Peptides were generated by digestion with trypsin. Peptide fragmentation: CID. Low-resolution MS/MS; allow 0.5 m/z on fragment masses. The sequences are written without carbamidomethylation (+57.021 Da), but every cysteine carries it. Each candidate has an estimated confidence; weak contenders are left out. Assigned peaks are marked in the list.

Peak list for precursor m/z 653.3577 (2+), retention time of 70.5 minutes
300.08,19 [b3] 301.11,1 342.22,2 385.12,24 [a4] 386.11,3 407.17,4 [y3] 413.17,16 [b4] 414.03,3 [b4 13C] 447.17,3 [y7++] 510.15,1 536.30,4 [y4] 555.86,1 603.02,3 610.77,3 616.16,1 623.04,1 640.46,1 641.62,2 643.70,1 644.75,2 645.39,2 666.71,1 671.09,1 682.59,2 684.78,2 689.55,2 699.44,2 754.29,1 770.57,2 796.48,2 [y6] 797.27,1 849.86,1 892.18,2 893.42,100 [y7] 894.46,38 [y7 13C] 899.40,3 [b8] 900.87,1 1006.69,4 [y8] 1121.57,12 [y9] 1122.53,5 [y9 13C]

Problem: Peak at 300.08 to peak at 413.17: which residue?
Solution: The peaks are 113.09 apart, matching leucine or isoleucine (L/I) with residue mass 113.08.

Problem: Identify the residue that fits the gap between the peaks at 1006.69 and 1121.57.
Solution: The separation is 114.88, consistent with aspartate (D) at residue mass 115.03.

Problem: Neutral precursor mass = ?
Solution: It comes to 1304.701 Da, via (m/z − 1.00728) × 2.

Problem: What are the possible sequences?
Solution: IADIPFLEPYK 0.99

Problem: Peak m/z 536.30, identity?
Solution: What appears at m/z 536.30 is y4, namely the last 4 residues (EPYK), charge 1+.

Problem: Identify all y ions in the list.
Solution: y3, y4, y6, y7, y8 and y9.

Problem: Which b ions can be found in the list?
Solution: b3, b4 and b8.